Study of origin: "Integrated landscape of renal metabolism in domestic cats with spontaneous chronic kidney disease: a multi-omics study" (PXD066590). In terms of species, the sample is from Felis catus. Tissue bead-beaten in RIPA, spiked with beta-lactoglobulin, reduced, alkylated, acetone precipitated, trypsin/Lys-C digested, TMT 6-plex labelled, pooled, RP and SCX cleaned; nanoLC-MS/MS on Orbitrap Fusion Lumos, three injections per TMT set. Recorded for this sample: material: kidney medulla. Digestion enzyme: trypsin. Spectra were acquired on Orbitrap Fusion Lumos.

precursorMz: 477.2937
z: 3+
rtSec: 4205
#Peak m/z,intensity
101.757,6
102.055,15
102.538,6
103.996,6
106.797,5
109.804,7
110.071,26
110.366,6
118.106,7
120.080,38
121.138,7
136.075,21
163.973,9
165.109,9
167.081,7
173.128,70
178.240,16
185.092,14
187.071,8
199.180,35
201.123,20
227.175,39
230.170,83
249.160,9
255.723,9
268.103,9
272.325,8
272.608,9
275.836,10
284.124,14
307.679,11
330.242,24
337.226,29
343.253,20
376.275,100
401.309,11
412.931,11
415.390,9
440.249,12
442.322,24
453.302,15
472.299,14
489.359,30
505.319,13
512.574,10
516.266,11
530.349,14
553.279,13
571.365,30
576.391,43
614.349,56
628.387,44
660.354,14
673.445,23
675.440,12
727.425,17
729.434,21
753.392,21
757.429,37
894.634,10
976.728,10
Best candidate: [TMT6plex]-IVEGEPSLK[TMT6plex]
Certainty: 99%
Close rivals: nothing close
Monoisotopic mass: 1428.8594 Da; Bonds covered: 8 of 8; Protein: Polymeric immunoglobulin receptor (PIGR, A0ABI7W8F2); Taxon: Felis catus
Identified fragments: 102.055 is imm(E) | 230.170 is cleaved tag | 284.124 is int GEP | 337.226 is y4(2+) | 343.253 is b1 | 376.275 is y1 | 442.322 is b2 | 489.359 is y2 | 571.365 is b3 | 576.391 is y3 | 628.387 is b4 | 673.445 is y4 | 729.434 is a5 | 757.429 is b5